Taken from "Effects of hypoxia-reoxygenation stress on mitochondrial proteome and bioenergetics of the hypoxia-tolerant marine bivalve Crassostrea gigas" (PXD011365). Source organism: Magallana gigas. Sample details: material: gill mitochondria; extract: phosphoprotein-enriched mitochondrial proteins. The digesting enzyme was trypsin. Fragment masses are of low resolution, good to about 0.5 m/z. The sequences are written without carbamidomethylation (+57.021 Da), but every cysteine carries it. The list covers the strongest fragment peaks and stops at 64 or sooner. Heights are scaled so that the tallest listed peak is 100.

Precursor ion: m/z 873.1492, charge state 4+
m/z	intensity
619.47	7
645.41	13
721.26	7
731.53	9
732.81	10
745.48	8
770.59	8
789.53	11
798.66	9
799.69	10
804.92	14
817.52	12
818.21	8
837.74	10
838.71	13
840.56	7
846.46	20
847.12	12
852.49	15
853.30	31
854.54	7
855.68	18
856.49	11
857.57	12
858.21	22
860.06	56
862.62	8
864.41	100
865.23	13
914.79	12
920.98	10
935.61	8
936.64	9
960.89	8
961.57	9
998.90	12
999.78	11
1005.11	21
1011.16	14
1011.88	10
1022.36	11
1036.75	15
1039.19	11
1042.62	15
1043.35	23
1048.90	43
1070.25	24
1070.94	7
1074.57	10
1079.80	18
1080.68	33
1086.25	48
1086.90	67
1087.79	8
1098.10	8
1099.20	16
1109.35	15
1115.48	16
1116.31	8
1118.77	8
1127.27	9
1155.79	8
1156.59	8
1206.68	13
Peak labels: {"y7": 731.53, "y9": 935.61, "y10": 1022.36, "b6": 721.26, "b9": 1109.35, "b18++": 1070.25, "b21++": 1155.79, "b30+++": 1048.90, "b31+++": 1086.25, "y20++ or b16-H2O++": 960.89, "y23++ or b20++": 1127.27}
First choice: KESESCDCLQGFQMTHSLGGGTGSGM[+15.9949]GTLLISK
Chance of being right: 95%
Formula: C142H233N41O53S4
Calculated monoisotopic mass: 3488.5680 Da
Mass error: -0.1 ppm
Share of listed intensity explained: 18%
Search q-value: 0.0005
Source protein: Tubulin beta chain (CGI_10010163, K1PN21)